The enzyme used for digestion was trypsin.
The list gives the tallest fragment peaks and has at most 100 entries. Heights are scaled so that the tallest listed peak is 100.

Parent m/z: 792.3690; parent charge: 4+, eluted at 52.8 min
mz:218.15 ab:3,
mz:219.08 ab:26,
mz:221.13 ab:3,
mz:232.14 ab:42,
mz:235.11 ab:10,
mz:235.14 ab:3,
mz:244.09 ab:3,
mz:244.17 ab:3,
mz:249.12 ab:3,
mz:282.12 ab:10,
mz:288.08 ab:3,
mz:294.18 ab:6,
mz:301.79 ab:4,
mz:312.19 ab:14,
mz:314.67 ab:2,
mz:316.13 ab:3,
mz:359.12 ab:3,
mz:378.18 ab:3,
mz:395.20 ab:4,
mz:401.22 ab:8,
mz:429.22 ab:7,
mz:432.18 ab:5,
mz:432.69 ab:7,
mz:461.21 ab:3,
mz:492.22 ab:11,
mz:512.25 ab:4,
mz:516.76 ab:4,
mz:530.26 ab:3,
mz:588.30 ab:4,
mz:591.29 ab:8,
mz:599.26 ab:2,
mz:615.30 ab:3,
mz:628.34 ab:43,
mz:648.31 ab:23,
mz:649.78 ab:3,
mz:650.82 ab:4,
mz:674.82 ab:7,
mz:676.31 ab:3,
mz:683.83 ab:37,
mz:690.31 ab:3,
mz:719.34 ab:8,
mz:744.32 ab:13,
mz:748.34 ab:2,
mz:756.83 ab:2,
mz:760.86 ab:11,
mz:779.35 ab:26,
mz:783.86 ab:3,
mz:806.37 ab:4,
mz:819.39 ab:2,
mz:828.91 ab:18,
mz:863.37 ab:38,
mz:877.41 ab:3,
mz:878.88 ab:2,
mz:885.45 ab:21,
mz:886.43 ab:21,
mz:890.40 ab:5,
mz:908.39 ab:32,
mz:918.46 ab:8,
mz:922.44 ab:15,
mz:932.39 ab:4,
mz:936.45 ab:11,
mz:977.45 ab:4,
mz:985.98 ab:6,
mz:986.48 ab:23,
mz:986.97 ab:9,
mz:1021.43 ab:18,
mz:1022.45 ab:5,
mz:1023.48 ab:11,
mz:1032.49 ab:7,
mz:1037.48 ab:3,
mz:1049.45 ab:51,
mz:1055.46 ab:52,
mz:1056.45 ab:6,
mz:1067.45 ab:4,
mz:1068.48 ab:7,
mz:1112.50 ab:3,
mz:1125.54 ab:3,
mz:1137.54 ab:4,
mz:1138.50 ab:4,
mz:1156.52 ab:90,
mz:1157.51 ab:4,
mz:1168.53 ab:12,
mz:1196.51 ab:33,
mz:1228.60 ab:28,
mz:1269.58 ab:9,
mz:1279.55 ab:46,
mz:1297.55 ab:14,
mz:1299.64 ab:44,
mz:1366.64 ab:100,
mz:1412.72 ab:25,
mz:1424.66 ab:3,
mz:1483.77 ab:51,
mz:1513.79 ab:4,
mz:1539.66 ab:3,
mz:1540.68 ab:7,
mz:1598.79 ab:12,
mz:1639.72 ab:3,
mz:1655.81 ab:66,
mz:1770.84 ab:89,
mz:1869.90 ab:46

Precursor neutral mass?
The expression (m/z − 1.00728) × 4 evaluates to 3165.447 Da.

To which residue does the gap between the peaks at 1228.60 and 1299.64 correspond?
The observed gap, 71.04, agrees with the residue mass of alanine (A), 71.04.

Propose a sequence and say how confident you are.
{"SGHLSHEDWFTVDGDALAGTAVRPGENDGR": 0.99}

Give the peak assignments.
y2 (232.14), y4 (461.21), y7 (744.32), y12 (1228.60), y13 (1299.64), y14 (1412.72), y15 (1483.77), y16 (1598.79), y17 (1655.81), y18 (1770.84), y19 (1869.90), y20 2+ (985.98), b3 (282.12), b4 (395.20), b7 (748.34), b8 (863.37), b8 2+ (432.18), b9 (1049.45), b10 (1196.51), b11 (1297.55), y18-NH3 2+ (877.41), y20-NH3 2+ (977.45), b11-H2O (1279.55), int. FT-CO (221.13), int. EN (244.09), int. FT (249.12), int. DGD (288.08), int. END (359.12)

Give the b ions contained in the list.
b3, b4, b7, b8, b9, b10 and b11.

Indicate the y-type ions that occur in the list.
y2, y4, y7, y12, y13, y14, y15, y16, y17, y18, y19 and y20.

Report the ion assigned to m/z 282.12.
The m/z 282.12 peak is b3, meaning the first 3 residues (SGH), charge 1+.